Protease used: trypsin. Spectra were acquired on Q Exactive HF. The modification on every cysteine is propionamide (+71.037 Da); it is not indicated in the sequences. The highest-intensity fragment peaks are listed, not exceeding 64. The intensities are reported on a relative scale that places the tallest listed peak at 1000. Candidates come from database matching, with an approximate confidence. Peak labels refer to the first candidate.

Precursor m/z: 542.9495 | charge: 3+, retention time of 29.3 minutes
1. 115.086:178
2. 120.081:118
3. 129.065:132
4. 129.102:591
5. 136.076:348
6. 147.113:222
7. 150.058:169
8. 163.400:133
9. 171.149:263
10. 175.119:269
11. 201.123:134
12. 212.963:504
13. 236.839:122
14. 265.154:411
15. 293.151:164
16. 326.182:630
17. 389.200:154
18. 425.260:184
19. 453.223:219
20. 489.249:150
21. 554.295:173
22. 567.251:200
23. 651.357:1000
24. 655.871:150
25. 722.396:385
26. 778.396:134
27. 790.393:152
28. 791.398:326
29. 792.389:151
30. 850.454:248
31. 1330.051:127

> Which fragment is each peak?
* 175.119 = y1
* 326.182 = y5^2
* 389.200 = b7^2
* 425.260 = y3
* 453.223 = b8^2
* 554.295 = y4
* 567.251 = b5
* 651.357 = y5
* 722.396 = y6
* 778.396 = y13^2
* 850.454 = y7

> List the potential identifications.
AKDHDPLQAPELHR (prob. 99%)

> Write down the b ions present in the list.
b5, b7 and b8.

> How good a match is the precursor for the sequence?
Compared with the calculated m/z (542.9497), the error amounts to -0.4 ppm.